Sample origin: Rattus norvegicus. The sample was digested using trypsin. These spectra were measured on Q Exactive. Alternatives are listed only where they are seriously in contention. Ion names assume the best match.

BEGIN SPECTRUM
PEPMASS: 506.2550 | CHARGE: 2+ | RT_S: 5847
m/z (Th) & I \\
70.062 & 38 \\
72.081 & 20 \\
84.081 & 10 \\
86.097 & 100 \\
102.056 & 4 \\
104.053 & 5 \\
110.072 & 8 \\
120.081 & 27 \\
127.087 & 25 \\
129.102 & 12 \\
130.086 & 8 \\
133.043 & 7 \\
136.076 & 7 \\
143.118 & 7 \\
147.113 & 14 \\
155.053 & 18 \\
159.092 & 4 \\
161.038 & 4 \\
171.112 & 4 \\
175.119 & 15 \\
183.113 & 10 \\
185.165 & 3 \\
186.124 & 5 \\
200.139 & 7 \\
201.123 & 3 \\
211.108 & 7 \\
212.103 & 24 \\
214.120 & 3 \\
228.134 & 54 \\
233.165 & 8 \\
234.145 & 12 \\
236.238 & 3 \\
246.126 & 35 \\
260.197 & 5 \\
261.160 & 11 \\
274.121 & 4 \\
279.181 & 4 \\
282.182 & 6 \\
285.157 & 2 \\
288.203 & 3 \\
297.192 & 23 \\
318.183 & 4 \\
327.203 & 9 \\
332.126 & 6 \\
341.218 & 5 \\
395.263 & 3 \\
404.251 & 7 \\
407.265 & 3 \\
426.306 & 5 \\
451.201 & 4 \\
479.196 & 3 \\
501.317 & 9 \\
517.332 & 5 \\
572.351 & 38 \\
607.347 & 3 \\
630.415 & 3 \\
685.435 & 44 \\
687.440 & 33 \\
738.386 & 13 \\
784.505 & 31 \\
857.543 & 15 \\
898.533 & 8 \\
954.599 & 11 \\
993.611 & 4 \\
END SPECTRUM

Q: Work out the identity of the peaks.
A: 147.113 = y1 +K, 260.197 = y2 +I, 407.265 = y3 +F, 607.347 = y5 +EA, 738.386 = y6 +M, 274.121 = b2 +C(+57.02)I, 129.102 = y1-18, 130.086 = y1-17, 133.043 = a1, 246.126 = a2, 332.126 = MEA internal, 479.196 = MEAF internal, 84.081 = imm K-17, 86.097 = imm L/I, 102.056 = imm E, 104.053 = imm M, 120.081 = imm F

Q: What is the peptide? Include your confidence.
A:
- C(+57.02)IMEAFIK	near certain
Probably co-isolated: GPGIGLLGISK, 2+, precursor 506.32. Ions: 212.103 = b3, 234.145 = y2, 404.251 = y4, 517.332 = y5, 630.415 = y6, 687.440 = y7, 857.543 = y9, 954.599 = y10